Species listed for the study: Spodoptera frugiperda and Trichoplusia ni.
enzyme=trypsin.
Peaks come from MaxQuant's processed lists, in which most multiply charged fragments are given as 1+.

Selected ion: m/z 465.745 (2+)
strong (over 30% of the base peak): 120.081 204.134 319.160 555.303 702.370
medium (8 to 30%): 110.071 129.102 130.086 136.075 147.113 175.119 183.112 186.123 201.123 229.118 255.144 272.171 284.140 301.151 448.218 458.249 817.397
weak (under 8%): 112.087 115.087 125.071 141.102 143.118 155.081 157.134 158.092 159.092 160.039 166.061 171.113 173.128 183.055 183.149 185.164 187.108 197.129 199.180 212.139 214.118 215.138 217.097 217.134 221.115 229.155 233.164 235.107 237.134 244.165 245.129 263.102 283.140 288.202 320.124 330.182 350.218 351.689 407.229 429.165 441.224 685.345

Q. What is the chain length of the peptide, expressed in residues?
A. Peptide length = 7 residues.

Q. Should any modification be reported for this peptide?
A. Negative.

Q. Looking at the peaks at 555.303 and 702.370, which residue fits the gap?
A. Measured gap 147.067 versus residue mass 147.068: a match to phenylalanine (F).

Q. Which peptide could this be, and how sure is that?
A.
  IDFPWPR | confident, 99%

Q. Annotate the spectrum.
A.
- 120.081: Imm-F
- 555.303: y4+
- 702.370: y5+
- 255.144: y2-NH3+
- 229.118: b2+
- 201.123: a2+
- 272.171: y2+
- 817.397: y6+
- 175.119: y1+
- 458.249: y3+
- 284.140: int PW
- 217.134: int FP-CO
- 263.102: int DF
- 158.092: y1-NH3+
- 245.129: int FP
- 159.092: Imm-W
- 235.107: int DF-CO
- 685.345: y5-NH3+
- 351.689: y5++
- 112.087: Imm-R-NH3
- 441.224: y3-NH3+

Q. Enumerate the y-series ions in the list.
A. y1, y2, y3, y4, y5 and y6.

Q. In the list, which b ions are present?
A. b2.

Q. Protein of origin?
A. DNA helicase (LOC118273940, A0A2H1W000, Spodoptera frugiperda), residues 715 to 721 (not unique: other genes encoding it, 1).